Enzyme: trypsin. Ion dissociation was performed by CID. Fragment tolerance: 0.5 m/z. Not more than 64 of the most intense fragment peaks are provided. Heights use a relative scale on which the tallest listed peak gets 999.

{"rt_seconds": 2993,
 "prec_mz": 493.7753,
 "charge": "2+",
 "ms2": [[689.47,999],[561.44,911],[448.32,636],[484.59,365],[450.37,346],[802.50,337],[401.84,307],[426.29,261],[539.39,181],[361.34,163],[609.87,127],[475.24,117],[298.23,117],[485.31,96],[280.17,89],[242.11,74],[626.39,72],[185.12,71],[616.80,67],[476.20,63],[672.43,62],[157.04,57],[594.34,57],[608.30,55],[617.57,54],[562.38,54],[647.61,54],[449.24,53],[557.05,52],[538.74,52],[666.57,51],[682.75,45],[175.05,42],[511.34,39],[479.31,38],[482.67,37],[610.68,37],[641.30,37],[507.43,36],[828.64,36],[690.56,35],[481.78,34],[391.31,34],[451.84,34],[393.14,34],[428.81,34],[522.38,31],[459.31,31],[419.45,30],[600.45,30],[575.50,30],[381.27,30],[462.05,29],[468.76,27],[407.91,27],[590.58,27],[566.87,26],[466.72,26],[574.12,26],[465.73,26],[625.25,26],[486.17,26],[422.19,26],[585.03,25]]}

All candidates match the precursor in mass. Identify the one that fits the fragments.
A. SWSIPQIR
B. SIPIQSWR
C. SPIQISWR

The peptide is SPIQISWR (C). Number of matched b and y ions: 4 for A, 8 for B and 13 for C.

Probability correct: 99%
Explained peaks: b2 (185.12) | b3-H2O (280.17) | b3 (298.23) | y2 (361.34) | y6 2+ (401.84) | b4 (426.29) | y3 (448.32) | y3 isotope (449.24) | y7 2+ (450.37) | parent-H2O 2+ (484.59) | a5 (511.34) | b5-NH3 (522.38) | b5 (539.39) | y4 (561.44) | y4 isotope (562.38) | b6-H2O (608.30) | b6 (626.39) | y5-NH3 (672.43) | y5 (689.47) | y5 isotope (690.56) | y6 (802.50)